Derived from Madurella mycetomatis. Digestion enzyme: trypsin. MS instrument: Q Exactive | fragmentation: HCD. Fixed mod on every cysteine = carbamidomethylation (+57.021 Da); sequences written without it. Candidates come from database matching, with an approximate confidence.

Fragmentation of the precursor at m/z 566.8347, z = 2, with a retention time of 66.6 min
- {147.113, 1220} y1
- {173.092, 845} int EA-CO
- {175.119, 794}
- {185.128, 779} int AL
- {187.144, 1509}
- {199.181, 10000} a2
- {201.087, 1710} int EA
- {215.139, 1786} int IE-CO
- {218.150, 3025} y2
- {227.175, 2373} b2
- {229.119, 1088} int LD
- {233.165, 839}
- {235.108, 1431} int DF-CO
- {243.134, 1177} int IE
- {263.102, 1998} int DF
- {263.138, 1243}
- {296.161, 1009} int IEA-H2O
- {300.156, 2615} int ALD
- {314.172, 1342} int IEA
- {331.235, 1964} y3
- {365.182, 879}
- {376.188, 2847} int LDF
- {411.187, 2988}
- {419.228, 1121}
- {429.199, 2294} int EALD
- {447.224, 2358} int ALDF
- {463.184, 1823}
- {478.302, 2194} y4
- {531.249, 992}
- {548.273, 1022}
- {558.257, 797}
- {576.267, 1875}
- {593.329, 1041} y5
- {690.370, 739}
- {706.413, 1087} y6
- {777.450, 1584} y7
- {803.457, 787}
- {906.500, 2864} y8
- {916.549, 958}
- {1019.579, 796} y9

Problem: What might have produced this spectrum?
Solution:
  IIEALDFIAK, probability 0.99

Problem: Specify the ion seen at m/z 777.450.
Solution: Peak m/z 777.450 -> y7: the last 7 residues (ALDFIAK), charge 1+.